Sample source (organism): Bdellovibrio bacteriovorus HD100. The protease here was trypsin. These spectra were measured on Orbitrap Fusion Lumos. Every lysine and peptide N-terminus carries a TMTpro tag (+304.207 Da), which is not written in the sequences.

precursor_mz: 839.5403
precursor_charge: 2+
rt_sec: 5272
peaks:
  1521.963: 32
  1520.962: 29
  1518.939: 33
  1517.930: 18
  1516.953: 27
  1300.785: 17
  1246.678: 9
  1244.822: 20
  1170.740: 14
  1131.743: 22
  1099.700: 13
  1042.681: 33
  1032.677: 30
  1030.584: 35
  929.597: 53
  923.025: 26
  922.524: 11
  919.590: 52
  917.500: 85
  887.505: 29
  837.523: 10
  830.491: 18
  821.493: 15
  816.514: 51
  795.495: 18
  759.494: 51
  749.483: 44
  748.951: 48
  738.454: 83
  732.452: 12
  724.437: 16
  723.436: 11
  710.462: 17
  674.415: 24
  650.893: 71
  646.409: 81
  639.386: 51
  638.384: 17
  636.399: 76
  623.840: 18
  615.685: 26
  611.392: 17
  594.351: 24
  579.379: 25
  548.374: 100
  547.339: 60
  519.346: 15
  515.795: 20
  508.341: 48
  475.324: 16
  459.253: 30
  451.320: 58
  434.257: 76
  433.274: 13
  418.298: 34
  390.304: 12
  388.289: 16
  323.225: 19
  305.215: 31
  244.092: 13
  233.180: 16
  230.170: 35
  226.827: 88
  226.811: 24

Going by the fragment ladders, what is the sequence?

Neutral precursor mass: 1677.066 Da, from m/z 839.5403 at charge 2+.

y ions in order from the C-terminus, measured from water plus a proton (19.018):
y1 451.320: +432.302 = K(+304.21)
y2 508.341: +57.021 = G
y3 579.379: +71.038 = A
y4 636.399: +57.020 = G
y5 749.483: +113.084 = L/I
y7 919.590: +170.107 = tentatively A + V, or G + L/I, order unknown
y8 1032.677: +113.087 = L/I
y9 1131.743: +99.066 = V
y10 1244.822: +113.079 = L/I
Difference between MH+ and the last y ion: 433.25 = E with the terminal +304.21

Start at 1.007 (a proton) and follow the b series from the N-terminus:
b1 434.257: +433.250 = E with the terminal +304.21
b2 547.339: +113.082 = L/I
b3 646.409: +99.070 = V
b4 759.494: +113.085 = L/I
b5 816.514: +57.020 = G
b6 929.597: +113.083 = L/I
b7 1042.681: +113.084 = L/I
b8 1099.700: +57.019 = G
b9 1170.740: +71.040 = A
Remainder from the last b ion to MH+ minus water: 489.32 = tentatively G + K(+304.21), order unknown

This spectrum was matched to EIVLGLLGAGK, which has a computed mass of 1677.069 Da. The ladders do not distinguish L from I.

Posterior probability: 0.99
Ions assigned:
| m/z | ion |
|---|---|
| 305.22 | intact tag |
| 434.26 | b1 |
| 451.32 | y1 |
| 508.34 | y2 |
| 519.35 | a2 |
| 547.34 | b2 |
| 579.38 | y3 |
| 636.40 | y4 |
| 646.41 | b3 |
| 732.45 | y5-NH3 |
| 749.48 | y5 |
| 759.49 | b4 |
| 816.51 | b5 |
| 919.59 | y7 |
| 929.60 | b6 |
| 1032.68 | y8 |
| 1042.68 | b7 |
| 1099.70 | b8 |
| 1131.74 | y9 |
| 1170.74 | b9 |
| 1244.82 | y10 |